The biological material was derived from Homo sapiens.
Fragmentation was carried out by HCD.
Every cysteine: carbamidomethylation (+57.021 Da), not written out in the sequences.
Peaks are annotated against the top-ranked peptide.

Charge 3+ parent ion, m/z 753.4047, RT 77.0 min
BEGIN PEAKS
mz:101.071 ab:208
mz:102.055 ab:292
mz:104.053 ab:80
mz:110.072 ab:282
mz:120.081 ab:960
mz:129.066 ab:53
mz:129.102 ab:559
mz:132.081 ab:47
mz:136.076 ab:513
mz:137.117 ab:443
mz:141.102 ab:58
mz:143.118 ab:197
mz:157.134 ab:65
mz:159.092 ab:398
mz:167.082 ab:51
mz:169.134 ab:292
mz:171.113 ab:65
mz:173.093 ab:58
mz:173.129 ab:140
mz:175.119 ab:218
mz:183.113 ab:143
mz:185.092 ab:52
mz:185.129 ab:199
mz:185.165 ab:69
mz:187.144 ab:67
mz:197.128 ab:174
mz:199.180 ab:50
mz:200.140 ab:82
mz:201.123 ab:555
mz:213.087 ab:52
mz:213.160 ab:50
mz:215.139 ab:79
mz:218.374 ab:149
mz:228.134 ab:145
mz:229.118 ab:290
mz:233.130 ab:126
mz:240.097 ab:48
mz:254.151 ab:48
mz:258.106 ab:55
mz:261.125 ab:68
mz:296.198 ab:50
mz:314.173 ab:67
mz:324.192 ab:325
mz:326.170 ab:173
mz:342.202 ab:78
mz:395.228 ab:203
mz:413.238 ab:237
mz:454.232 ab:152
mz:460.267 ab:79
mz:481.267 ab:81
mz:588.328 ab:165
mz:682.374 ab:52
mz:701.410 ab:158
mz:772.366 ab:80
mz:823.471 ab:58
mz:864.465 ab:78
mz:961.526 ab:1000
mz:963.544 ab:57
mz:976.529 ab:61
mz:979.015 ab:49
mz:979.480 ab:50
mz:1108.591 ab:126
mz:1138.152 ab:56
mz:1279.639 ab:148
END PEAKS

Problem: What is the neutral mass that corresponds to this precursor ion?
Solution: 2257.192 Da, obtained as 3 × (m/z − 1.00728).

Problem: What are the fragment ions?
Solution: y1 (175.12), y3 (460.27), y4 (588.33), y5 (701.41), y6 (864.47), y7 (961.53), y7 2+ (481.27), y8 (1108.59), b2 (229.12), b3 (342.20), b4 (413.24), b3-H2O (324.19), b4-H2O (395.23), a1 (102.06), a2 (201.12), internal-IA-CO (157.13), internal-PV-CO (169.13), internal-IA (185.13), internal-VI-CO (185.17), internal-PV (197.13), internal-VI (213.16), internal-PY-CO (233.13), internal-EQ-H2O (240.10), internal-EQ (258.11), internal-PY (261.13), internal-PVE (326.17), internal-PVEQ (454.23), imm. Q (101.07), imm. F (120.08), imm. Y (136.08), imm. W (159.09)

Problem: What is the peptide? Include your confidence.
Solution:
  EVIALPVEQGNFPYLQWVR - 0.99

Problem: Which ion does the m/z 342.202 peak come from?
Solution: The ion observed at m/z 342.202 is b3. It represents the first 3 residues (EVI), charge 1+.